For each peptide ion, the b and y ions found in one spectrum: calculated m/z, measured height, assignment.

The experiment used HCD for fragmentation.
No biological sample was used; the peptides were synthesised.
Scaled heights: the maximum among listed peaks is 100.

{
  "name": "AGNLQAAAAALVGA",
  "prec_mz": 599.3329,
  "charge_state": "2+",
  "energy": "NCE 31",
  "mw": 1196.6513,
  "mass_to_charge": [147.076, 243.109, 246.145, 356.193, 484.251, 555.289, 626.326, 697.363, 768.400, 839.437, 952.521],
  "height": [45, 29, 45, 14, 11, 12, 14, 22, 49, 100, 35],
  "assignment": ["y2", "b3", "y3", "b4", "b5", "b6", "b7", "b8", "b9", "b10", "b11"]
}

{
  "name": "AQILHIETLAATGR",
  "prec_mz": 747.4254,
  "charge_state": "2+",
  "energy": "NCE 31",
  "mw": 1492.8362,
  "mass_to_charge": [175.119, 200.103, 232.140, 313.187, 333.188, 404.225, 426.271, 475.262, 534.793, 563.330, 588.346, 591.336, 647.878, 676.414, 689.394, 711.907, 805.457, 818.437, 906.504, 931.521, 1068.580, 1090.625, 1161.663, 1181.664, 1294.748],
  "height": [11, 96, 4, 89, 7, 7, 14, 17, 100, 46, 10, 38, 29, 27, 28, 6, 7, 96, 5, 100, 98, 5, 3, 37, 16],
  "assignment": ["y1", "b2", "y2", "b3", "y3", "y4", "b4", "y5", "y10++", "b5", "y6", "y11++", "y12++", "b6", "y7", "y13++", "b7", "y8", "b8", "y9", "y10", "b10", "b11", "y11", "y12"]
}

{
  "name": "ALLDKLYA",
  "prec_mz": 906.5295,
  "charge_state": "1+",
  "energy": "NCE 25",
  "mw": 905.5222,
  "mass_to_charge": [185.128, 298.213, 413.239, 494.297, 541.334, 609.324, 654.419, 722.408, 817.482],
  "height": [6, 4, 17, 9, 25, 7, 100, 5, 57],
  "assignment": ["b2", "b3", "b4", "y4", "b5", "y5", "b6", "y6", "b7"]
}

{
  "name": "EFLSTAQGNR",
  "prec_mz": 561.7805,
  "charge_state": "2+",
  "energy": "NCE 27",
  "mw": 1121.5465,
  "mass_to_charge": [175.119, 277.118, 289.162, 323.667, 346.183, 367.183, 390.202, 423.725, 474.242, 477.234, 497.259, 545.279, 646.327, 733.359, 846.443],
  "height": [4, 43, 2, 2, 20, 3, 8, 18, 28, 3, 2, 60, 56, 100, 48],
  "assignment": ["y1", "b2", "y2", "y6++", "y3", "y7++", "b3", "y8++", "y4", "b4", "y9++", "y5", "y6", "y7", "y8"]
}

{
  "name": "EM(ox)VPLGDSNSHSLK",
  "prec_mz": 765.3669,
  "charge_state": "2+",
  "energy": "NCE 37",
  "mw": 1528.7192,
  "mass_to_charge": [147.113, 277.085, 347.229, 376.154, 484.288, 571.320, 577.794, 772.395, 887.422, 944.443, 1057.527, 1154.580, 1253.648],
  "height": [10, 100, 8, 11, 14, 12, 19, 22, 8, 50, 22, 76, 6],
  "assignment": ["y1", "b2", "y3", "b3", "y4", "y5", "y11++", "y7", "y8", "y9", "y10", "y11", "y12"]
}